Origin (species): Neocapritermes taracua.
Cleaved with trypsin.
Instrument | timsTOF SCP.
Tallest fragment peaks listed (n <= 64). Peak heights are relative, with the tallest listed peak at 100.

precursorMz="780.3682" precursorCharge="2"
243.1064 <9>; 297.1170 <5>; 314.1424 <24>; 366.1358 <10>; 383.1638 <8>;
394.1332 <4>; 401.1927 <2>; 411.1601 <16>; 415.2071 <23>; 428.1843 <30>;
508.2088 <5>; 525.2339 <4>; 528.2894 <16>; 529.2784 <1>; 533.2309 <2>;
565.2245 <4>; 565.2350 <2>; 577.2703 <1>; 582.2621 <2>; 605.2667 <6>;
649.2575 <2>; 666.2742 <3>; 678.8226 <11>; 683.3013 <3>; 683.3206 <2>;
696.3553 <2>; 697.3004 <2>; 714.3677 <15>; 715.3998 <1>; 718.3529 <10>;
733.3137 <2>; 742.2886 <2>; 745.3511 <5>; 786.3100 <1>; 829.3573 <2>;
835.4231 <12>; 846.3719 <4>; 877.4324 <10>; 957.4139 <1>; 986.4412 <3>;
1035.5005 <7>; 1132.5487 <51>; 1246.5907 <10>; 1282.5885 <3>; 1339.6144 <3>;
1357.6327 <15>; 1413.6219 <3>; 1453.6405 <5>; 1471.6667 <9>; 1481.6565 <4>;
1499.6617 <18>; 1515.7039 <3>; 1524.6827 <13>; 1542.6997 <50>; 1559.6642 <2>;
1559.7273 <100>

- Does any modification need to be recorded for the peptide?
  Negative.

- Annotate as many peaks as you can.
  p (1559.7273), y9 (1132.5487), b4 (428.1843), b3 (314.1424), y3 (415.2071), b4-NH3 (411.1601), y4 (528.2894), y11-NH3 (1357.6327), y5 (714.3677), y11-H2O^2 (678.8226), y10 (1246.5907), y6 (877.4324), internal-PGTYWI (718.3529), y12-NH3 (1471.6667), internal-NQ (243.1064), y8 (1035.5005), internal-PGTYW (605.2667), b5-NH3 (508.2088), b3-NH3 (297.1170), b8 (846.3719), b5 (525.2339), b11 (1282.5885), b7-NH3 (666.2742), b7 (683.3013), b12 (1413.6219), b6 (582.2621), b6-NH3 (565.2350)

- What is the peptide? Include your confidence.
  ANQNPGTYWIHMK
Reliability: 99%
Other possibilities: none

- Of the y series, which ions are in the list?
  y3, y4, y5, y6, y8, y9 and y10.

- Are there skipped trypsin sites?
  Missed sites: 0.